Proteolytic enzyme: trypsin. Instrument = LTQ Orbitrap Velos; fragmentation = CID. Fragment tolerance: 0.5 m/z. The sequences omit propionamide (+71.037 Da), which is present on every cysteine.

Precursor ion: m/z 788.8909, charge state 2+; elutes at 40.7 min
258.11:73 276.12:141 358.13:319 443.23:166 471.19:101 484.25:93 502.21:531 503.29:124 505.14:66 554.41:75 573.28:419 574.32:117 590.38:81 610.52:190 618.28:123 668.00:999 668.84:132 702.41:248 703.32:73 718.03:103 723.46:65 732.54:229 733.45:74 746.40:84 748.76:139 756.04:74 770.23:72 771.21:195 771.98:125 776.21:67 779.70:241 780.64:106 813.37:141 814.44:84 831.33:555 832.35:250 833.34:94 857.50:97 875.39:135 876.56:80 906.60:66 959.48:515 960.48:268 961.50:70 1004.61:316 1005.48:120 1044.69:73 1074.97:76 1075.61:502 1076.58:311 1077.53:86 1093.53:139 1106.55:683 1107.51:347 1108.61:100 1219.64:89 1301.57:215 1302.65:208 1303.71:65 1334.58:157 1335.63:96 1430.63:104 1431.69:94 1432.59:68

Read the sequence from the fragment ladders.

At charge 2+, a precursor m/z of 788.8909 gives a neutral mass of 1575.767 Da.

y ions in order from the C-terminus, measured from water plus a proton (19.018):
y2 276.12: +257.10 = a gap (could be A + W, or E + K/Q, or R + T, in either order)
y4 502.21: +226.09 = a gap (could be E + P, or L/I + L/I, in either order)
y5 573.28: +71.07 = A
y6 702.41: +129.13 = E
y7 831.33: +128.92 = E
y8 959.48: +128.15 = K/Q
y9 1106.55: +147.07 = F
y10 1219.64: +113.09 = L/I
y11 1334.58: +114.94 = D
Difference between MH+ and the last y ion: 242.19 = a gap (could be E + L/I, or K/Q + N, in either order)

Reading the b ions from the N-terminus, with a proton (1.007) as the start:
b? 358.13: +357.12 = a gap, left open
b? 471.19: +113.06 = L/I
b? 618.28: +147.09 = F
b? 746.40: +128.12 = K/Q
b? 875.39: +128.99 = E
b? 1004.61: +129.22 = E
b? 1075.61: +71.00 = A
b? 1301.57: +225.96 = a gap (could be E + P, or L/I + L/I, in either order)
b? 1430.63: +129.06 = E
Spacing between the final b ion and MH+ minus water: 128.13 = K/Q

Result: [242.19]DLF(K/Q)EEA[225.96]E(K/Q), incomplete where a mass is shown. L = Leu or Ile.

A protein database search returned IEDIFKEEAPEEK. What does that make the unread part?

- IE: calculated 242.127, observed 242.19
- PE: calculated 226.095, observed 225.96
The whole peptide comes to 1575.767 Da, against 1575.767 measured.

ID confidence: near certain, 99%
Ions assigned:
668.00: y11^2
1106.55: y9
831.33: y7
502.21: y4
959.48: y8
1075.61: b9
573.28: y5
1107.51: y9 isotope
358.13: b3
1004.61: b8
1076.58: b9 isotope
960.48: y8 isotope
832.35: y7 isotope
702.41: y6
779.70: p-H2O^2
732.54: y12^2
1301.57: b11
1302.65: b11 isotope
610.52: y10^2
443.23: a4
1334.58: y11
276.12: y2
813.37: y7-H2O
875.39: b7
503.29: y4 isotope
618.28: b5
1005.48: b8 isotope
574.32: y5 isotope
1430.63: b12
471.19: b4
857.50: b7-H2O
1335.63: y11 isotope
1431.69: b12 isotope
484.25: y4-H2O
1219.64: y10
746.40: b6
814.44: y7-H2O isotope
590.38: a5
876.56: b7 isotope
258.11: y2-H2O
703.32: y6 isotope
723.46: y12-H2O^2